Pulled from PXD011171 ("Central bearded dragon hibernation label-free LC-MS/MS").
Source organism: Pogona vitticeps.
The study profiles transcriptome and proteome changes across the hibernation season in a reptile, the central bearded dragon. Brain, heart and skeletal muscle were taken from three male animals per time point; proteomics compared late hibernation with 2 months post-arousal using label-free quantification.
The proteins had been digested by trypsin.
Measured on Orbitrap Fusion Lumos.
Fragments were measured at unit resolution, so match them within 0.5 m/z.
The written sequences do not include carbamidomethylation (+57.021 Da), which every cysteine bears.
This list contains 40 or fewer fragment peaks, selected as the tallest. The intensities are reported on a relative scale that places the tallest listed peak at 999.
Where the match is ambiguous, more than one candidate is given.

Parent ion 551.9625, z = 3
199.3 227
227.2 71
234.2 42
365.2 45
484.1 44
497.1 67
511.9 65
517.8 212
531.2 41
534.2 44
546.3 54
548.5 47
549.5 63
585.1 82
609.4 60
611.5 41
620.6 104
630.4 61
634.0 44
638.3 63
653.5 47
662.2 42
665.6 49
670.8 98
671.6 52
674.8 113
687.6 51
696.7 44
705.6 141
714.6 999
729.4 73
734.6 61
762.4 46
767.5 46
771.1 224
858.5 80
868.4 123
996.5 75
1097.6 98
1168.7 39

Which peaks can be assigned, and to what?
234.2 y2 | 365.2 y3 | 638.3 y6 | 767.5 y7 | 868.4 y8 | 996.5 y9 | 1097.6 y10 | 549.5 y10 2+ | 1168.7 y11 | 585.1 y11 2+ | 620.6 y12 2+ | 670.8 y13 2+ | 714.6 y14 2+ | 771.1 y15 2+ | 227.2 b2 | 534.2 y5-NH3 | 611.5 y12-H2O 2+ | 705.6 y14-H2O 2+ | 199.3 a2 | 630.4 a7

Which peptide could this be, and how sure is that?
IISTAATKTESSVMSK (near certain, 99%)

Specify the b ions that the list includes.
b2.

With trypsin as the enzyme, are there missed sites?
Total missed: 1 (after K8).